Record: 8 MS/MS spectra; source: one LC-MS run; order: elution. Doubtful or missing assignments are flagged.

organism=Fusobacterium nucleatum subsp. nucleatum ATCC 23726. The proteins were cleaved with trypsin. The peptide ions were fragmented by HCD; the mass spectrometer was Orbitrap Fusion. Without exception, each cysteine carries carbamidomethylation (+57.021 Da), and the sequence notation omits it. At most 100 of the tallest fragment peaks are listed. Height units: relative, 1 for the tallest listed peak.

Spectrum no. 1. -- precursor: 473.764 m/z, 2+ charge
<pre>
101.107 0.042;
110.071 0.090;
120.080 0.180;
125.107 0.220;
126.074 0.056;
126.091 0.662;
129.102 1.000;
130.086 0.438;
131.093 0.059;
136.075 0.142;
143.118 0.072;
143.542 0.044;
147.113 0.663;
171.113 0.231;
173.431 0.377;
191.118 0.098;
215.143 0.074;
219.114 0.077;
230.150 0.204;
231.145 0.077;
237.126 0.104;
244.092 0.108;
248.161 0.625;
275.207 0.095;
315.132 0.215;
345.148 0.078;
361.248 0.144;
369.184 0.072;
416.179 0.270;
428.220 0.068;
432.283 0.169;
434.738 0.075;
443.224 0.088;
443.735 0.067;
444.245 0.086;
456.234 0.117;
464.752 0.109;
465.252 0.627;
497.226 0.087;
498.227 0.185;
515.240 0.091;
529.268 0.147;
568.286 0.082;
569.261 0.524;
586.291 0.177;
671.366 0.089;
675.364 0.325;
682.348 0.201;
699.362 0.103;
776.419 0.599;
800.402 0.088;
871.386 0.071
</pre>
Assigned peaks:
y(1) +K 147.113
y(2) +T 248.161
y(3) +L 361.248
y(4) +A 432.283
y(6) +NE 675.364
y(7) +T 776.419
b(1) +(ac)-K 171.113
b(4) +TNE 515.240
b(5) +A 586.291
b(6) +L 699.362
b(7) +T 800.402
y(1)-H2O 129.102
y(1)-NH3 130.086
y(2)-H2O 230.150
b(4)-H2O 497.226
b(4)-NH3 498.227
b(5)-NH3 569.261
b(6)-NH3 682.348
a(1) 143.118
p-H2O^2 464.752
p-NH3^2 465.252
int NE 244.092
int NEA 315.132
int TNEA 416.179
K immonium 101.107
Possible sequences:
- (ac)-KTNEALTK (0.90)
Modified residues: acetylation on the N-terminus; Explained intensity: 68%; Protein match: Outer membrane protein transport protein, Ompp1/FadL/TodX family (HMPREF0397_0080, D5RA45)

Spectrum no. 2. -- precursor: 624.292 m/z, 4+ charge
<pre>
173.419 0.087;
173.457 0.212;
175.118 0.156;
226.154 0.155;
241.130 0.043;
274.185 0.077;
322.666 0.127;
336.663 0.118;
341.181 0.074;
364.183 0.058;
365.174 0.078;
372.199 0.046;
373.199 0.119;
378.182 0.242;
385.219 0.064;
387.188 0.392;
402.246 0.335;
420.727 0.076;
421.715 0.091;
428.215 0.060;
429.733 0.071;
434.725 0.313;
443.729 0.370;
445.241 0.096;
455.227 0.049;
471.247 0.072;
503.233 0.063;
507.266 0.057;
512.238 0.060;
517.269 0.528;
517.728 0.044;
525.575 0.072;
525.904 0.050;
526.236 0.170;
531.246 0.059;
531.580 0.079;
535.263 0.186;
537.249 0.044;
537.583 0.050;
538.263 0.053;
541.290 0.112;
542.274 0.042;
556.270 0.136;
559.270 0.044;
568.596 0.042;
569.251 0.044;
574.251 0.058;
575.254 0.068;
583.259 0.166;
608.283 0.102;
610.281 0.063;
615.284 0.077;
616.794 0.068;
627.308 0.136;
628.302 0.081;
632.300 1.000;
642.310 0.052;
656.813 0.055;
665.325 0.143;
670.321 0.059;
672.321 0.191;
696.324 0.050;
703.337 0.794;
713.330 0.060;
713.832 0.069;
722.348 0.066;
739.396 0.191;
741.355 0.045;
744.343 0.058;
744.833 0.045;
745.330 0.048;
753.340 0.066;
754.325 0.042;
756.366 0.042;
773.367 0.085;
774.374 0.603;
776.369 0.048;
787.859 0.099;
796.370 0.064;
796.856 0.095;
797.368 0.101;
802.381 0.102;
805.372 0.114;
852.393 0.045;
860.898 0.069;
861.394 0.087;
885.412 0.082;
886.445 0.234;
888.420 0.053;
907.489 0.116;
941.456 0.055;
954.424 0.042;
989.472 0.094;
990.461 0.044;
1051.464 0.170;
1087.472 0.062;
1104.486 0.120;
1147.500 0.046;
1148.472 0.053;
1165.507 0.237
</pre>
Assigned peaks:
y(1) +R 175.118
y(2) +V 274.185
y(3) +Q 402.246
y(4) +D 517.269
y(5) +D 632.300
y(6) +A 703.337
y(7) +A 774.374
y(9) +SQ 989.472
y(10) +D 1104.486
y(11)^2 +K 616.794
y(12)^2 +P 665.325
y(13)^2 +N 722.348
y(14)^2 +M 787.859
y(14)^3 525.575
y(15)^2 +F 861.394
y(16)^3 +T 608.283
b(3) +TRN 372.199
b(4) +Y 535.263
b(5) +H 672.321
b(5)^2 336.663
b(6) +T 773.367
b(6)^2 387.188
b(8) +FM 1051.464
b(8)^2 526.236
b(9) +N 1165.507
b(9)^2 583.259
b(12)^2 +PKD 753.340
b(13)^2 +S 796.856
b(13)^3 531.580
b(14)^2 +Q 860.898
y(3)-NH3 385.219
y(5)-NH3 615.284
y(7)-H2O 756.366
y(8)-NH3 885.412
y(10)-NH3 1087.472
y(12)-NH3^2 656.813
y(13)-H2O^2 713.330
y(13)-NH3^2 713.832
b(2)-NH3 241.130
b(6)-H2O^2 378.182
b(8)-NH3^2 517.728
b(9)-H2O 1147.500
b(9)-NH3 1148.472
b(9)-H2O^2 574.251
b(12)-H2O^2 744.343
b(12)-NH3^2 744.833
b(14)-NH3^2 852.393
a(4) 507.266
int PK 226.154
int PKD 341.181
int PKDS 428.215
int PKDSQ 556.270
int PKDSQA 627.308
b(12)-NH3^2 M+1 745.330
Possible sequences:
- TRNYHTFMNPKDSQAADDQVR (0.75)

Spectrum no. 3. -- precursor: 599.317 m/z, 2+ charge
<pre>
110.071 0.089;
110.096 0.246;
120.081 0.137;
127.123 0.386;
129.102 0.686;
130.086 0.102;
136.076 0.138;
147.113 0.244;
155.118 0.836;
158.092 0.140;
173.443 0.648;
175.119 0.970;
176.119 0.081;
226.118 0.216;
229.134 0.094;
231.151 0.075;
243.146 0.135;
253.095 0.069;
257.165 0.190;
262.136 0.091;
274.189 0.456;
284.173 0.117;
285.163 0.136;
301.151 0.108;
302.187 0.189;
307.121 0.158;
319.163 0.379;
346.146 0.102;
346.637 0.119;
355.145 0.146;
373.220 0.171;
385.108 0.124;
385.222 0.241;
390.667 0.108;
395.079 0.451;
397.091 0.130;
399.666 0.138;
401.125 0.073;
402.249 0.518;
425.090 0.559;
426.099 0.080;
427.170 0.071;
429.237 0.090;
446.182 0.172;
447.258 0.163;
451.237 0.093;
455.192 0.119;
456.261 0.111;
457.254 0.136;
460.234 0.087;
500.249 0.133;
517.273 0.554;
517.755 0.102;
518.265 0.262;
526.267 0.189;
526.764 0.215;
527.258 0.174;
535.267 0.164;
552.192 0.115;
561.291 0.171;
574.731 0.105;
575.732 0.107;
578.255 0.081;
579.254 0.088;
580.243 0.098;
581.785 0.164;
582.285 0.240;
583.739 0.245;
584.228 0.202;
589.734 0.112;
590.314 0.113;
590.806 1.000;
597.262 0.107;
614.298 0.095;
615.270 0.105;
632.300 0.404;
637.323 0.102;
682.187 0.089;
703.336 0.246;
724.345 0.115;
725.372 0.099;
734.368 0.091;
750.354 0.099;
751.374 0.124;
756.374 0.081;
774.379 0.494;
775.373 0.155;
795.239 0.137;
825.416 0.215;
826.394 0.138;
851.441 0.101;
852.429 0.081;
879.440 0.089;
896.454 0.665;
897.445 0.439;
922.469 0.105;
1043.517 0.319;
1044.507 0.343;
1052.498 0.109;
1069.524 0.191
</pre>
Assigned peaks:
y(1) +K 147.113
y(2) +D 262.136
y(3) +G 319.163
y(4) +K 447.258
y(5) +N 561.291
y(7) +TY 825.416
y(8) +A 896.454
y(9) +F 1043.517
b(1) +(+26)-K 155.118
b(2) +F 302.187
b(3) +A 373.220
b(5) +TY 637.323
b(6) +N 751.374
b(9)^2 +KGD 526.267
y(1)-H2O 129.102
y(1)-NH3 130.086
y(3)-H2O 301.151
b(2)-H2O 284.173
b(2)-NH3 285.163
b(4)-H2O 456.261
b(8)-NH3^2 460.234
b(9)-NH3^2 517.755
a(1) 127.123
a(2) 274.189
p-H2O^2 590.314
p-NH3^2 590.806
F immonium 120.081
Y immonium 136.076
b(9)^2 M+1 526.764
Possible sequences:
- (+26)-KFATYNKGDK (0.80)

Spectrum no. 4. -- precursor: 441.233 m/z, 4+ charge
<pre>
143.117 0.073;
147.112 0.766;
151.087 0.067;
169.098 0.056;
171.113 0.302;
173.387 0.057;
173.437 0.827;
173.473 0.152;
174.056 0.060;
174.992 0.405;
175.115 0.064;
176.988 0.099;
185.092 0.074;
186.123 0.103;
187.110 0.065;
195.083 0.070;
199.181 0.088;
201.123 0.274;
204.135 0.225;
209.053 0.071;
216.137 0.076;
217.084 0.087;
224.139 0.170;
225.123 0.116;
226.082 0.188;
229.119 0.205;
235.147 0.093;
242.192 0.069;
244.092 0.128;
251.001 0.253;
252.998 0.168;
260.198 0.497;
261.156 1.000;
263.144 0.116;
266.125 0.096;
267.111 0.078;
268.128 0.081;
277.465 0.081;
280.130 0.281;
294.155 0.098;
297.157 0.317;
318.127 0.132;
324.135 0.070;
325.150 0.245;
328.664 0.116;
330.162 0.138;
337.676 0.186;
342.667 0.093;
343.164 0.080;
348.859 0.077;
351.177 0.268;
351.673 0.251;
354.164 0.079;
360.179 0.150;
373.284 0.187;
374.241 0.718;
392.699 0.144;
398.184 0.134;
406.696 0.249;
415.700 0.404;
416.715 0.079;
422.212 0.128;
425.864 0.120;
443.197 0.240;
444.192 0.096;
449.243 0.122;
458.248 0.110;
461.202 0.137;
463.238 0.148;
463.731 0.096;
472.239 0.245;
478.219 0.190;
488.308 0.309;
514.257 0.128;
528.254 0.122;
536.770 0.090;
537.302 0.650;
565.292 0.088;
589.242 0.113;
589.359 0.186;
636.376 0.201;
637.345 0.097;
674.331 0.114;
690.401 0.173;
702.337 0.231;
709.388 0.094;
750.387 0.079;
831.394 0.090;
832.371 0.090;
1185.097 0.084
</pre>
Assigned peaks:
y(1) +K 147.112
y(2) +L 260.198
y(3) +I 373.284
y(4) +D 488.308
y(5) +T 589.359
y(6) +T 690.401
b(6) 702.337
b(6)^2 351.673
b(7)^2 +Q 415.700
b(7)^3 277.465
b(8)^2 +L 472.239
b(9)^2 +E 536.770
y(8)-NH3^2 458.248
b(2)-H2O 224.139
b(2)-NH3 225.123
b(6)-H2O^2 342.667
b(7)-H2O^2 406.696
b(8)-H2O^2 463.238
b(8)-NH3^2 463.731
b(9)-NH3^2 528.254
Possible sequences:
- (ac)-AKGHEHQLETTDILK (0.70)

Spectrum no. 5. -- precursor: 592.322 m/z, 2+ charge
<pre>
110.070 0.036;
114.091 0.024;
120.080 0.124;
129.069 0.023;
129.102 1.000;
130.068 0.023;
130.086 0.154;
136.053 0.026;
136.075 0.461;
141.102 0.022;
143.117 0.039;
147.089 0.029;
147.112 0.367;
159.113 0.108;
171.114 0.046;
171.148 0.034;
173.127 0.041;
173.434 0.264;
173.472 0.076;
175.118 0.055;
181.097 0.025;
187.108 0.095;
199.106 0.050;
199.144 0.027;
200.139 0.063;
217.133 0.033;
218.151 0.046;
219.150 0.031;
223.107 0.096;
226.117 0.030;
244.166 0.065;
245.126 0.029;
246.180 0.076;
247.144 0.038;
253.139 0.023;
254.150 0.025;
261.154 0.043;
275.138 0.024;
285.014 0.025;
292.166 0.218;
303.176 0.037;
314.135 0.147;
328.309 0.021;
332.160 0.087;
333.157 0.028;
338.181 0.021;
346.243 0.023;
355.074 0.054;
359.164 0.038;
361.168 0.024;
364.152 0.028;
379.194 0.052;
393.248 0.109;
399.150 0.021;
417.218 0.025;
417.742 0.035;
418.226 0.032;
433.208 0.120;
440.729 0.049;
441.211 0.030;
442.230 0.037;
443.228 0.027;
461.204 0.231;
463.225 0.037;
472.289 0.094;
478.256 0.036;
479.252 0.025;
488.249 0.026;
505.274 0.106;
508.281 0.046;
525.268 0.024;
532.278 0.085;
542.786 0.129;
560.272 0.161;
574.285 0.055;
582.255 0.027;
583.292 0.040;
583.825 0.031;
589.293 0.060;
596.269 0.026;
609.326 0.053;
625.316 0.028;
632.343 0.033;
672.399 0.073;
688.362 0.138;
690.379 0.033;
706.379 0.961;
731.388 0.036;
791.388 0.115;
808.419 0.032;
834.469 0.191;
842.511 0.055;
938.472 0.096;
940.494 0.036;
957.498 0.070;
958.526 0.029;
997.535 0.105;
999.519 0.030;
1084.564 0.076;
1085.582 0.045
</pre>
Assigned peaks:
y(1) +K 147.112
y(2) +V 246.180
y(3) +F 393.248
y(4) +D 508.281
y(5) +T 609.326
y(6) +P 706.379
y(7) +K 834.469
y(7)^2 417.742
y(8) +Y 997.535
y(9) +S 1084.564
y(9)^2 542.786
b(2) +VS 187.108
b(7) 791.388
b(8) +F 938.472
y(1)-H2O 129.102
y(1)-NH3 130.086
y(6)-H2O 688.362
b(3)-H2O 332.160
a(2) 159.113
int PT-CO 171.114
int PT-H2O 181.097
int PT 199.106
int FV-CO 219.150
int FV 247.144
int YK 292.166
int PTD 314.135
int TDF 364.152
int SYK 379.194
int KPTD 442.230
int PTDF 461.204
int PTDFV 560.272
F immonium 120.080
Y immonium 136.075
Possible sequences:
- VSYKPTDFVK (0.99)
Modified residues: none; Explained intensity: 66%; Protein match: Major outer membrane protein (HMPREF0397_1003, D5RCR8)

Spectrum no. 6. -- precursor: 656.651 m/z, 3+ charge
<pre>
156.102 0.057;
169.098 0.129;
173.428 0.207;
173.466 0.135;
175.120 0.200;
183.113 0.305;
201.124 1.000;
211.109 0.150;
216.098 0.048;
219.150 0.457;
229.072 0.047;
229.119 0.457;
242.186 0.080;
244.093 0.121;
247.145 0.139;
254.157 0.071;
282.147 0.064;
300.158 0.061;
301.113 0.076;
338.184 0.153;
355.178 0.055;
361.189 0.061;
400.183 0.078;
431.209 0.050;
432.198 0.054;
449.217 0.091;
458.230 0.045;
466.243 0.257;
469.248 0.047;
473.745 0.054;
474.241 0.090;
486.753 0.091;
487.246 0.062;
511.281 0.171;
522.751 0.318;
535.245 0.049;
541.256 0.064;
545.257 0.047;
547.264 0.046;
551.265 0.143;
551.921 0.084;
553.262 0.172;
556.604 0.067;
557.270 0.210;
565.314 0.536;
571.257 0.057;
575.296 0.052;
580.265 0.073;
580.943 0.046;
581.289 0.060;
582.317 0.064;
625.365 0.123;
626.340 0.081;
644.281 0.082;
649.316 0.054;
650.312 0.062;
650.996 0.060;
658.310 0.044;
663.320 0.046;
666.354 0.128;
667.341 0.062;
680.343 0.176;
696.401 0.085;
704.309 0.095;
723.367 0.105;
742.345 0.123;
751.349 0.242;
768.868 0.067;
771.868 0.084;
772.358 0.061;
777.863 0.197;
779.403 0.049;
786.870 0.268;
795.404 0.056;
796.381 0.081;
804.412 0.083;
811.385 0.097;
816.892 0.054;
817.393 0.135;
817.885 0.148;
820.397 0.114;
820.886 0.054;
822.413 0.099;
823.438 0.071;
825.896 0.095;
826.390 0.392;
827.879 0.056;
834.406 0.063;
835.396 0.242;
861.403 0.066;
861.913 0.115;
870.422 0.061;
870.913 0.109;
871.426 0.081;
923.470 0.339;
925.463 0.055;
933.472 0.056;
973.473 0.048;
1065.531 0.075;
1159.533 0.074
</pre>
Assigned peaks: none made
Possible sequences: no confident match

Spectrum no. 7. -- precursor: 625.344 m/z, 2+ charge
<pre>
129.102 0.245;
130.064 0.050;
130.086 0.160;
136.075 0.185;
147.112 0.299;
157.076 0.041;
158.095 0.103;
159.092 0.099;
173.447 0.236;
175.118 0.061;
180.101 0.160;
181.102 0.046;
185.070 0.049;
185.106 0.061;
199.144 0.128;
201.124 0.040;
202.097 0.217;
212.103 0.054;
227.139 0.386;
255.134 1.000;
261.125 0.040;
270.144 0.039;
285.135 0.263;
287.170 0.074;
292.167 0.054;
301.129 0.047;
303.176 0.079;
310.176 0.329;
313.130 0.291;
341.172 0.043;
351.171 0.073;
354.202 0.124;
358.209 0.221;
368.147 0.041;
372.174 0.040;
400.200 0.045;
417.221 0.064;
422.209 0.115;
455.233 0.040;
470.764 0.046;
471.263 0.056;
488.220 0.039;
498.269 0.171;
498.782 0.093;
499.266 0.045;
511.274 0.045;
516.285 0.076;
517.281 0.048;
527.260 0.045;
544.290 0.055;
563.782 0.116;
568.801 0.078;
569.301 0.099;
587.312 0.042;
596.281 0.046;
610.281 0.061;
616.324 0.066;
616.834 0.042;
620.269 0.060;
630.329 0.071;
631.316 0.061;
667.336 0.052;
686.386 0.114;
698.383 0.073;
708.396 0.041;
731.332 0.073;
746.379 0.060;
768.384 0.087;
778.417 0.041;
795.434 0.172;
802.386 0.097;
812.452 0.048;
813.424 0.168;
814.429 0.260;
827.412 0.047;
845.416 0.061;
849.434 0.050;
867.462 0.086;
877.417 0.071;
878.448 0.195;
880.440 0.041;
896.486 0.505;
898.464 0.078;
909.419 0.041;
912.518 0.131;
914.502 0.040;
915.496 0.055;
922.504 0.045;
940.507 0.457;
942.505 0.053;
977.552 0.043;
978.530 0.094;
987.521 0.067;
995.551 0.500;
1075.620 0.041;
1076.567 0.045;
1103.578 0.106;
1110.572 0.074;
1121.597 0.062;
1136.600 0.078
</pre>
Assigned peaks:
y(1) +K 147.112
y(2) +Y 310.176
y(5) +RLE 708.396
y(6) +S 795.434
y(7) +T 896.486
y(8) +V 995.551
y(9) +D 1110.572
b(2) +(+26)-ID 255.134
b(3) +V 354.202
b(6) +TSR 698.383
b(8) +LE 940.507
b(8)^2 470.764
b(9) +Y 1103.578
y(1)-H2O 129.102
y(1)-NH3 130.086
y(2)-H2O 292.167
y(6)-NH3 778.417
y(8)-H2O 977.552
y(8)-NH3 978.530
b(8)-H2O 922.504
a(2) 227.139
a(8) 912.518
p-NH3^2 616.834
int VT 201.124
Y immonium 136.075
Possible sequences:
- (+26)-IDVTSRLEYK (0.50)

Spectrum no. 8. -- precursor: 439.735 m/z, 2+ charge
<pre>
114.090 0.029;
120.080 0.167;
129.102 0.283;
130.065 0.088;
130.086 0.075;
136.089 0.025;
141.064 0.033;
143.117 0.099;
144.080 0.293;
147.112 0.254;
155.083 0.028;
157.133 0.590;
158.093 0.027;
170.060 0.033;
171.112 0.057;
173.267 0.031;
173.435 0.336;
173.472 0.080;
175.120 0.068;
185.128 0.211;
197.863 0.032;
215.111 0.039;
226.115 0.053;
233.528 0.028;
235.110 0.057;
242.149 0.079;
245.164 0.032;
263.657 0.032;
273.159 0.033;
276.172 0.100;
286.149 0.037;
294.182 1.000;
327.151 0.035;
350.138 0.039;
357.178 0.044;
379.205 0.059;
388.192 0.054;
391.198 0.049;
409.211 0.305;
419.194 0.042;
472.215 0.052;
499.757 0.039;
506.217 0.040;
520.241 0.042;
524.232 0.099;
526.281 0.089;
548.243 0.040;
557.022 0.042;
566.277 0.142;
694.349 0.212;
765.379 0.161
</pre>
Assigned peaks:
y(1) +K 147.112
y(2) +F 294.182
y(3) +N(deam) 409.211
y(4) +D 524.232
y(6) +GL 694.349
y(7) +A 765.379
b(2) +LA 185.128
b(3) +G 242.149
y(1)-H2O 129.102
y(1)-NH3 130.086
y(2)-H2O 276.172
y(3)-H2O 391.198
y(4)-H2O 506.217
a(2) 157.133
int GL-CO 143.117
int GL 171.112
int AGLD 357.178
F immonium 120.080
Possible sequences:
- LAGLDN(deam)FK (0.99)
Modified residues: deamidation on N6; Explained intensity: 65%; Protein match: Autotransporter beta-domain protein (HMPREF0397_2106, D5RFX1)